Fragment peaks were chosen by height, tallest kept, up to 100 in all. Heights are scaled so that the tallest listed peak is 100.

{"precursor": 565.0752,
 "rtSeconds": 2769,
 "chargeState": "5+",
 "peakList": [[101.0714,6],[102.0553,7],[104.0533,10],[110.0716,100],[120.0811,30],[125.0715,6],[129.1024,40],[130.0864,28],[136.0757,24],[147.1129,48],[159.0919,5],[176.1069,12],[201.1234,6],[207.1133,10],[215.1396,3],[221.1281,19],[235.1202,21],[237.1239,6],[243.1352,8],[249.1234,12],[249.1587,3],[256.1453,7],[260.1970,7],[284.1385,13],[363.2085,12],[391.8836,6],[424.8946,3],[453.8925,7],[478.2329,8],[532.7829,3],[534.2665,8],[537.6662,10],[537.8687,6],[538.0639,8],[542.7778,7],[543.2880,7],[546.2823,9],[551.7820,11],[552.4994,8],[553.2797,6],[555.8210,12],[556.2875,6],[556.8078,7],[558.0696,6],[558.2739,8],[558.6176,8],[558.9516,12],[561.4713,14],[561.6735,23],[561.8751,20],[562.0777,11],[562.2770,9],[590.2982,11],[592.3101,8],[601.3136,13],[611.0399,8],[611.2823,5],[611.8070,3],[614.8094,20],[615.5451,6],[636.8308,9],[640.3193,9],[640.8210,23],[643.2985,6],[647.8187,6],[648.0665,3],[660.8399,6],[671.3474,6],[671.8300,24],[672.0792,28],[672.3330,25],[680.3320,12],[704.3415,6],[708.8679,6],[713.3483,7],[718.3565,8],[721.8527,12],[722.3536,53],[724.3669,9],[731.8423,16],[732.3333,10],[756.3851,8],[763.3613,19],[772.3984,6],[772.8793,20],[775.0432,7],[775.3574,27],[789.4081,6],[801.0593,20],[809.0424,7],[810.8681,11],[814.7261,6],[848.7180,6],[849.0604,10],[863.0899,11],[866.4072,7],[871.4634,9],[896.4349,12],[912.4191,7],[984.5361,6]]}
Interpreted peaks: Imm-Q at 101.07 | Imm-E at 102.06 | Imm-M at 104.05 | Imm-H at 110.07 | y1-H2O at 129.10 | y1-NH3 at 130.09 | y1 at 147.11 | Imm-W at 159.09 | internal-IS at 201.12 | b2 at 235.12 | internal-PW-CO at 256.15 | y2 at 260.20 | internal-PW at 284.14 | y3 at 363.21 | b11^3 at 424.89 | y11^3 at 453.89 | y4 at 478.23 | y23^5 at 537.67 | y23^5 M+1 at 537.87 | b9-H2O^2 at 542.78 | y9^2 at 546.28 | b9^2 at 551.78 | parent-H2O^5 at 561.47 | parent-NH3^5 at 561.67 | parent-NH3^5 M+1 at 561.88 | parent-NH3^5 M+2 at 562.08 | parent-NH3^5 M+3 at 562.28 | b10-H2O^2 at 592.31 | b10^2 at 601.31 | y10^2 at 614.81 | b11^2 at 636.83 | b12-H2O^2 at 671.35 | b12-NH3^2 at 671.83 | b17^3 at 672.33 | y11^2 at 680.33 | b13^2 at 731.84 | y20^3 at 763.36 | y13^2 at 775.36 | y21^3 at 801.06 | y14^2 at 810.87 | y22^3 at 863.09
Sequences that fit: {"HPWISHRSTVASCMHRQETVDCLK": "99%"}
Mods: none | Formula: C119H189N39O35S3 | Calculated monoisotopic mass: 2820.3370 Da | Precursor error: +0.9 ppm | Cleavages seen: 15 of 23 | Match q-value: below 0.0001 | Protein: Calcium/calmodulin-dependent protein kinase type II subunit alpha (Camk2a, P11798) | Organism: Mus musculus | Neutral mass: 2820.340 Da | Order taken from the database: S5-T9, S12-C13, R16-Q17, E18-V20

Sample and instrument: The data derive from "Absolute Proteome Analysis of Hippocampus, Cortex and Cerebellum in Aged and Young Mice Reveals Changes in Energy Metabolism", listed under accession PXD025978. This one is from Mus musculus. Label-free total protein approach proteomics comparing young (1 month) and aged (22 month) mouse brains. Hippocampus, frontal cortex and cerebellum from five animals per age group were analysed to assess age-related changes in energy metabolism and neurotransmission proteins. Recorded for this sample: strain: C57BL/10J; extract: SDS lysate, MED FASP LysC and trypsin digest. The protease used was trypsin. The measurements used Q Exactive HF as the mass spectrometer and HCD for fragmentation.